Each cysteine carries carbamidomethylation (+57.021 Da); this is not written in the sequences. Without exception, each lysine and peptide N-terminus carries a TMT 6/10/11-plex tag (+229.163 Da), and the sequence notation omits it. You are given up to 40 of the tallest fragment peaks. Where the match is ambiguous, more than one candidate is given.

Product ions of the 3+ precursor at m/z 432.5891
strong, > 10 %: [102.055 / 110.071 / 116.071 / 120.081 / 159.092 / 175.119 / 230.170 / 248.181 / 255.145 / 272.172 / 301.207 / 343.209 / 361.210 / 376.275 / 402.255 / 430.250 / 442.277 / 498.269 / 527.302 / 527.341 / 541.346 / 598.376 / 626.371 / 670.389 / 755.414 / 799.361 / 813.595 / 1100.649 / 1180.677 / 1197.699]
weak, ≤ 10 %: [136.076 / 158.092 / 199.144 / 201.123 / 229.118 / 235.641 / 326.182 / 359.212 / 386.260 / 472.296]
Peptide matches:
  AEPVEVVAPR [99%]
Mods: only the fixed ones | Calculated monoisotopic mass: 1294.7448 Da | Explained intensity: 65% | Bond coverage: 9 of 9 | Taxon: Homo sapiens | Observed mass: 1294.745 Da | Residues the ladder does not order: none
Matched peaks:
Imm-E 102.055
y1-NH3 158.092
y1 175.119
int VV 199.144
int VE-CO 201.123
int VE 229.118
tag ion 230.170
y2-NH3 255.145
y2 272.172
b1 301.207
y3-NH3 326.182
y3 343.209
a2 402.255
b2 430.250
y4 442.277
b3 527.302
y5 541.346
a4 598.376
b4 626.371
y6 670.389
b5 755.414

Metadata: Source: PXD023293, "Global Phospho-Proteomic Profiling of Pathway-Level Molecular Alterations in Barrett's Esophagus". Sample species: Homo sapiens. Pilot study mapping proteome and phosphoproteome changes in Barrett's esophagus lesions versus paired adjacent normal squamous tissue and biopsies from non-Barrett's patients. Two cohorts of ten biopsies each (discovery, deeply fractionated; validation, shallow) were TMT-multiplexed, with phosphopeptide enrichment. Recorded for this sample: material: esophageal biopsy; multiplexed: Barrett's esophagus, paired adjacent normal and non-Barrett's control biopsies. Proteins were proteolysed with trypsin. The mass spectrometer was Q Exactive HF-X. These are deconvoluted peaks, so an ion of higher charge, the precursor included, can appear at its 1+ m/z.